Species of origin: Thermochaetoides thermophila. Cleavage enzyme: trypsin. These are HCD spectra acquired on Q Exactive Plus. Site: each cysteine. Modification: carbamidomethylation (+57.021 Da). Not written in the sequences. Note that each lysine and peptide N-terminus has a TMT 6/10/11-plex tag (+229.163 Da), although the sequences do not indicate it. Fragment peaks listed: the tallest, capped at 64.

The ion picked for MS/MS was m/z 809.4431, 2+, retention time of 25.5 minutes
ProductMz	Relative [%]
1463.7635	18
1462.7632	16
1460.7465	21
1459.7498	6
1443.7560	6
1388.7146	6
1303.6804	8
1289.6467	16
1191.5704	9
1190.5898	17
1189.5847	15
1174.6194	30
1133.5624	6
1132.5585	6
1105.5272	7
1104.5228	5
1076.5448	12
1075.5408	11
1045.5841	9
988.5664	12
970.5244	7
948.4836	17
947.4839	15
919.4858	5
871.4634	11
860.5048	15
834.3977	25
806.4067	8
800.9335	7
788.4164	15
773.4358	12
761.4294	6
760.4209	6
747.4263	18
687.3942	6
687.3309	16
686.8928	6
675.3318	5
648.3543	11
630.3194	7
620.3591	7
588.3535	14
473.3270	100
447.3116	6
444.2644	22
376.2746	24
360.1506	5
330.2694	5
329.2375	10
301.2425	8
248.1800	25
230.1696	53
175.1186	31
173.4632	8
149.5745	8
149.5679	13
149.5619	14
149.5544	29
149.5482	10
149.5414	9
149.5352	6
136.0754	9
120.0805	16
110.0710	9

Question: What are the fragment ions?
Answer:
175.1186: y1
630.3194: y6
871.4634: y8
970.5244: y9
1174.6194: y11
1289.6467: y12
329.2375: b1
444.2644: b2
648.3543: b4
747.4263: b5
860.5048: b6
988.5664: b7
1045.5841: b8
1443.7560: b12
360.1506: y3-NH3
301.2425: a1
620.3591: a4
800.9335: p-NH3²⁺
120.0805: imm F
230.1696: tag ion

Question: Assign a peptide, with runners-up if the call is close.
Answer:
1) VDGFVLQGPVSDR - 0.99

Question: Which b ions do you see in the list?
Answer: b1, b2, b4, b5, b6, b7, b8 and b12.

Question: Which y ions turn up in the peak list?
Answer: y1, y6, y8, y9, y11 and y12.